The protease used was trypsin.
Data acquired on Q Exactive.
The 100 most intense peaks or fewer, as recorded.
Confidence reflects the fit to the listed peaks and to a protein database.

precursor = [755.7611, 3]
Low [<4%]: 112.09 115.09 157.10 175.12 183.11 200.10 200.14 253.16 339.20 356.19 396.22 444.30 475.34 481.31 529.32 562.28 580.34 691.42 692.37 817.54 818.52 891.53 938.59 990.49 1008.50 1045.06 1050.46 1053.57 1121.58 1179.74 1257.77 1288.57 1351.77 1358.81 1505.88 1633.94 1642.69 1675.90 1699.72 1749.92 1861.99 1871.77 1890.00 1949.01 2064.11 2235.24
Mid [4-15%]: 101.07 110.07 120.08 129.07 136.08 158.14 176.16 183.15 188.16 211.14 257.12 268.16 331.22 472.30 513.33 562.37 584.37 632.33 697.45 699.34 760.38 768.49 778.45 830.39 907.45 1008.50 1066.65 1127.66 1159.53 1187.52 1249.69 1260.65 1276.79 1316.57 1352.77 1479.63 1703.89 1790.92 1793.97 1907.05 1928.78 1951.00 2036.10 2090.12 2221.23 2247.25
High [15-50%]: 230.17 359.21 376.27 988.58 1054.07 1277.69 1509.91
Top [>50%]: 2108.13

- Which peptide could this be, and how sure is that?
  [TMT6plex]-ELC[Carbamidomethyl]QFTLRPLSESVK[TMT6plex]
Match confidence: confident, 99%
Not ruled out: none close

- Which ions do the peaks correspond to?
  y1 (376.27), y2 (475.34), y3 (562.37), y4 (691.42), y5 (778.45), y6 (891.53), y7 (988.58), y9 (1257.77), y10 (1358.81), y11 (1505.88), y12 (1633.94), y13 (1793.97), y14 (1907.05), b1 (359.21), b2 (472.30), b3 (632.33), b4 (760.38), b5 (907.45), b6 (1008.50), b7 (1121.58), b8 (1277.69), b12 (1703.89), b13 (1790.92), b14 (1890.00), y8-NH3 (1127.66), b6-H2O (990.49), b8-NH3 (1260.65), a1 (331.22), a2 (444.30), a8 (1249.69), a12 (1675.90), a14 (1861.99), immonium Q (101.07), immonium R-NH3 (112.09), immonium F (120.08), tag ion (230.17)

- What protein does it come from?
  Calcium uniporter protein (NEMVEDRAFT_v1g227549, A7SWC7), residues 69 to 83.

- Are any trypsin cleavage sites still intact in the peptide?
  Zero.

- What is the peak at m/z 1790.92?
  Ion b13 is the peak at m/z 1790.92: the first 13 residues (ELCQFTLRPLSES), charge 1+.